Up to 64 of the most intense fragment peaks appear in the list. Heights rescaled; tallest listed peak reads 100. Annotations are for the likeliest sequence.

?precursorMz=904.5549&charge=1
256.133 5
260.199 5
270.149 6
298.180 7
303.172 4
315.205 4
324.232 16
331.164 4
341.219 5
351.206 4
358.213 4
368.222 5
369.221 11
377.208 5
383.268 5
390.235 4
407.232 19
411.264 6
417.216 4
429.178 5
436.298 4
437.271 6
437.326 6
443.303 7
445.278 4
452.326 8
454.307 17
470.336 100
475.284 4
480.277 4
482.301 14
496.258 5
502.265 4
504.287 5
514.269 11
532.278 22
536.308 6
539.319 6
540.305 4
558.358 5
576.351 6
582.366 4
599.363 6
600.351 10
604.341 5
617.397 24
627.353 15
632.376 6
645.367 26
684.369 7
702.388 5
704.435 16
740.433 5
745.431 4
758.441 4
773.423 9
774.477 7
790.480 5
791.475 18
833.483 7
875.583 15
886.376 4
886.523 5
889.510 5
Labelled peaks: [(260.20, "y2"), (470.34, "y4"), (617.40, "y5"), (704.44, "y6"), (791.48, "y7"), (532.28, "b5"), (645.37, "b6"), (758.44, "b7"), (452.33, "y4-H2O"), (417.22, "b4-H2O"), (514.27, "b5-H2O"), (627.35, "b6-H2O"), (740.43, "b7-H2O"), (504.29, "a5"), (886.52, "p-H2O"), (324.23, "internal PLL"), (358.21, "internal FPL")]
Potential peptides:
1) ISSFPLLK [secure, 99%]
Modifications: none | Chemical formula: C44H73N9O11 | Calculated monoisotopic mass: 903.5430 Da | Mass error: +5.2 ppm | Explained intensity: 49% | Bonds covered: 7 of 7 | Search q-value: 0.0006 | Order taken from the database: none
Looks chimeric with: APSLLYGAL [z=1] - b3 256.13, b4 369.22, b5 482.30, y5 536.31, b7 702.39, b8 773.42, y8 833.48

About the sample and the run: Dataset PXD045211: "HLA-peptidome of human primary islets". The sample is from Homo sapiens. The sample: material: pancreatic islets; clinical group: non-diabetic donor; treatment: none (untreated); extract: HLA class I-bound peptides (W6/32 immunoprecipitation). Peptides analyzed as is, no protease digest. Recorded on timsTOF SCP.